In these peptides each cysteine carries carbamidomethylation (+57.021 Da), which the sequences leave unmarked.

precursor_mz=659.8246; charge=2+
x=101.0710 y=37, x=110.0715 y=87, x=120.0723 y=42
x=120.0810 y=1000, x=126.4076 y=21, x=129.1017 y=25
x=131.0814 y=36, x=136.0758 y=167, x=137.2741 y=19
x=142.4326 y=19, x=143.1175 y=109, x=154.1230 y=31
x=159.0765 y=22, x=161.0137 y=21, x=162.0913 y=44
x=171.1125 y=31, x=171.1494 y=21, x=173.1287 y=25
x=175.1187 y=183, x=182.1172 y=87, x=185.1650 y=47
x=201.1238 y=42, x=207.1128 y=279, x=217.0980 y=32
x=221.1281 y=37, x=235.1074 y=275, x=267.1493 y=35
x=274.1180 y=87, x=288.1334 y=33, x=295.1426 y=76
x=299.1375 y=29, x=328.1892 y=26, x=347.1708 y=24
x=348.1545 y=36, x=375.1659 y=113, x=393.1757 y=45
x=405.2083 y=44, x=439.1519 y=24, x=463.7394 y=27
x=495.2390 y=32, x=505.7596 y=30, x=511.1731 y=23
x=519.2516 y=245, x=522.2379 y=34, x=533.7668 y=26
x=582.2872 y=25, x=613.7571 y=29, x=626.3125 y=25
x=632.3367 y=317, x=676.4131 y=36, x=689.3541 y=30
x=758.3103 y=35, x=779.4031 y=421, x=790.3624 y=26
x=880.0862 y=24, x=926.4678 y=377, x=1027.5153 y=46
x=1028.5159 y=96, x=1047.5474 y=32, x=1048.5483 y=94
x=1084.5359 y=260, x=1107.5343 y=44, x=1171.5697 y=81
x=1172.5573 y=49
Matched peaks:
- immonium F, 120.0810
- int. GT-CO, 131.0814
- int. GT, 159.0765
- y1, 175.1187
- a2, 207.1128
- b2-H2O, 217.0980
- b2, 235.1074
- int. FF-CO, 267.1493
- b3-H2O, 274.1180
- int. FF, 295.1426
- b4-H2O, 375.1659
- b4, 393.1757
- y3, 405.2083
- y7++, 463.7394
- y4, 519.2516
- b5-H2O, 522.2379
- y9-H2O++, 533.7668
- y5, 632.3367
- y6, 779.4031
- y7, 926.4678
- y8, 1027.5153
- y9, 1084.5359
- y10, 1171.5697
Potential peptides:
1. FSGTFFINTER, almost certain
Mods: none
Monoisotopic mass: 1317.6354 Da
Error: -0.5 ppm
Bonds covered: 9 of 10
Source protein: Thrombospondin-1 (THBS1, P07996)
Protein positions: 1008-1018
Measured neutral mass: 1317.635 Da
Stretches of unproven order: T9-E10

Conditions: Source species: Homo sapiens. Experimental condition: strain: OVCAR433; material: exosomes from cell culture; health: epithelial ovarian cancer; method: Q Exactive LC-MS/MS. Peptide fragmentation: HCD.